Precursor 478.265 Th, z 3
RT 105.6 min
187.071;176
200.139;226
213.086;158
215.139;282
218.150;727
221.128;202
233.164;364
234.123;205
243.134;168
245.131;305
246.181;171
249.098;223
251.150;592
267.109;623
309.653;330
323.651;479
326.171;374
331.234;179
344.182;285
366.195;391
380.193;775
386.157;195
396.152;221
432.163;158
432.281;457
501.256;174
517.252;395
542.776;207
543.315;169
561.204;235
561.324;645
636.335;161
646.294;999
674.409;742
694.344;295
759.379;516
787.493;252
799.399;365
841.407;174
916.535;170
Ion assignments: 646.294 b5; 380.193 b3; 674.409 y6; 218.150 y2; 561.324 y5; 267.109 HE internal; 251.150 b2; 759.379 b6; 323.651 b5²⁺; 432.281 y4; 517.252 b4; 326.171 IET-H2O internal; 344.182 IET internal; 215.139 TL internal; 787.493 y7; 200.139 y2-H2O; 249.098 HE-H2O internal; 396.152 EHE internal; 542.776 b9-H2O²⁺; 331.234 y3; 501.256 b8²⁺; 916.535 y8; 543.315 y5-H2O; 243.134 EI internal
Peptide call: LHEHEIIETLAK, probability 99%
PTMs: none
Chemical formula: C64H105N17O20
Bond coverage: 9 of 11
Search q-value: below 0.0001
Protein's organism: Chlorobaculum tepidum
Residues whose order the peaks leave open: L1-H2, A11-K12

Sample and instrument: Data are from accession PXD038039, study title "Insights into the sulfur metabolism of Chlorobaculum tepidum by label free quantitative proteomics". Biological source: Chlorobaculum tepidum TLS. Recorded for this sample: material: whole cell lysate; time: 20 hours post incubation. Proteins were cut into peptides with trypsin. Fragmentation was carried out by HCD.